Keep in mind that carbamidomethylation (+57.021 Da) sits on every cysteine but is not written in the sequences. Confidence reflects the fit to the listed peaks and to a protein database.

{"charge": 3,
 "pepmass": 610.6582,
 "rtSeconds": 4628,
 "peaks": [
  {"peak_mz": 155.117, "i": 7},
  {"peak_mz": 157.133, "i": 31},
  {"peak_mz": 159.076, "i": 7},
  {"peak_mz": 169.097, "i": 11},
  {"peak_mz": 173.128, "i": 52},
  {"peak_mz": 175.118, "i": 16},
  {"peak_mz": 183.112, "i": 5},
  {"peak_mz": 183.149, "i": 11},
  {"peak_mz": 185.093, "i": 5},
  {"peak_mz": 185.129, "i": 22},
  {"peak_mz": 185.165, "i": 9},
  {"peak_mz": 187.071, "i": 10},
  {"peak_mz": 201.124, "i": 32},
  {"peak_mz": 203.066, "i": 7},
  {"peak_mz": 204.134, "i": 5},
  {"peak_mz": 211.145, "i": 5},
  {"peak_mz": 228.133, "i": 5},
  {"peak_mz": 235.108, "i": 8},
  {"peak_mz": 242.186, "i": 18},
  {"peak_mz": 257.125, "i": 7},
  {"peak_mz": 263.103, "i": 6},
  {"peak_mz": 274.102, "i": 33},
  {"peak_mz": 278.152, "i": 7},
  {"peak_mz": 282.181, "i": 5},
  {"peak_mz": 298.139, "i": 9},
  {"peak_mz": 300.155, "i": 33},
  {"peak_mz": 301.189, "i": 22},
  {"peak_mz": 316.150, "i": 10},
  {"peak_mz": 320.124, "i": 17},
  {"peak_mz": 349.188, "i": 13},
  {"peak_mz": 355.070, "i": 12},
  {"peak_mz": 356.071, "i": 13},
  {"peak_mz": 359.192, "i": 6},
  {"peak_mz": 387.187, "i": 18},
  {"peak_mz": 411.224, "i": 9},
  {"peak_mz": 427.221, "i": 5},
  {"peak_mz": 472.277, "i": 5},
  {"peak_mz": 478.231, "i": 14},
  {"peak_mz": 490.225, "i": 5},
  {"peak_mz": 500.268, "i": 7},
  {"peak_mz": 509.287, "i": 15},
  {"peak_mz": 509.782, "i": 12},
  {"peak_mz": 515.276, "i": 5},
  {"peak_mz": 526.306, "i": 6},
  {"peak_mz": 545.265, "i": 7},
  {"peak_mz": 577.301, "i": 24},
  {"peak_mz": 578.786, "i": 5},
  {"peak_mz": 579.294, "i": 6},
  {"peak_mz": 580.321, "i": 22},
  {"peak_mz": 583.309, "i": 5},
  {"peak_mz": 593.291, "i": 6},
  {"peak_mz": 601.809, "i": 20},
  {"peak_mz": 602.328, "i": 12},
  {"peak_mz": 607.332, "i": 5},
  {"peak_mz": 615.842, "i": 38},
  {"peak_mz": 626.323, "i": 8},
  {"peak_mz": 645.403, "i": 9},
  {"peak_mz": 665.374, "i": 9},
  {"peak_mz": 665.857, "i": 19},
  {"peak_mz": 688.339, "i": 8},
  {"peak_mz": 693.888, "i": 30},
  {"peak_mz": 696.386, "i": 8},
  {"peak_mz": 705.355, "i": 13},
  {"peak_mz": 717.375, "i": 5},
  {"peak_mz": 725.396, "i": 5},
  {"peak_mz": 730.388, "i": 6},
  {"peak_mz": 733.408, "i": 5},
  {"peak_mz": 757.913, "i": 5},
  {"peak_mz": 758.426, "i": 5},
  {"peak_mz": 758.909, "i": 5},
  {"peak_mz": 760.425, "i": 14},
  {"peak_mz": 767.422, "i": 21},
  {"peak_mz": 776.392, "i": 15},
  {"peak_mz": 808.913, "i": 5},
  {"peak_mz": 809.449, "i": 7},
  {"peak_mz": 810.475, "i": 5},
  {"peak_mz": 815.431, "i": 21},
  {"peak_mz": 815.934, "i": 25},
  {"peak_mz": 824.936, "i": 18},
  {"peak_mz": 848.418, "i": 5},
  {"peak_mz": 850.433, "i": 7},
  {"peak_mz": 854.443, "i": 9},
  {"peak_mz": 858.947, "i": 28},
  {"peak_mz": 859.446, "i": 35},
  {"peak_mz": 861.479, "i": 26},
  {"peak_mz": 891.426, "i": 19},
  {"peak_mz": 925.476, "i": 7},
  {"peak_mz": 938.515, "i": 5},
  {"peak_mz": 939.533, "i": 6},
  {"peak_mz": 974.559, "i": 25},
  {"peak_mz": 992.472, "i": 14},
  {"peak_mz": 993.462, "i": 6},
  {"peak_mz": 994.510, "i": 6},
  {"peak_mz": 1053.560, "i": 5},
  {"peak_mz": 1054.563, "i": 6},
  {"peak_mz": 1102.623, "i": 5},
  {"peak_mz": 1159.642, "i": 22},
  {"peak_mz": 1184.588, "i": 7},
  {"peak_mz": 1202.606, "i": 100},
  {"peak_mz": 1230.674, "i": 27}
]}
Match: LSDALKPLTDAQVEAMK
Confidence in the match: 0.99
Next best: none close
Modifications: none
Precursor error: -4.2 ppm
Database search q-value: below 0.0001
Neutral mass: 1828.953 Da
Residues the ladder does not order: P7-L8, M16-K17
Labelled peaks:
m/z 173.128: a2
m/z 183.112: b2-H2O
m/z 201.124: b2
m/z 274.102: SDA internal
m/z 278.152: y2
m/z 298.139: b3-H2O
m/z 300.155: DAL internal
m/z 316.150: b3
m/z 349.188: y3
m/z 359.192: a4
m/z 387.187: b4
m/z 427.221: PLTD internal
m/z 472.277: a5
m/z 478.231: y4
m/z 500.268: b5
m/z 577.301: y5
m/z 593.291: y11-NH3++
m/z 601.809: y11++
m/z 665.857: y12++
m/z 688.339: y6-NH3
m/z 705.355: y6
m/z 757.913: y14++
m/z 776.392: y7
m/z 815.431: y15++
m/z 815.934: y15++ isotope
m/z 850.433: y16-NH3++
m/z 858.947: y16++
m/z 859.446: y16++ isotope
m/z 891.426: y8
m/z 939.533: b9
m/z 992.472: y9
m/z 1054.563: b10
m/z 1184.588: y11-H2O
m/z 1202.606: y11

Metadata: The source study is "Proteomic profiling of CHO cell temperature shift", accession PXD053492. Species sampled: Cricetulus griseus. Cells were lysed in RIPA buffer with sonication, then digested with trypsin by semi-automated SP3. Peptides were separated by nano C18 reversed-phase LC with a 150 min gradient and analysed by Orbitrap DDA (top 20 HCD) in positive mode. Sample conditions: strain: CHO-K1 (monoclonal antibody producing); material: cells; medium: SFM-II; treatment: 37 °C (no shift). The peptides result from digestion with trypsin. The spectra come from Orbitrap Eclipse, and fragmentation was by HCD.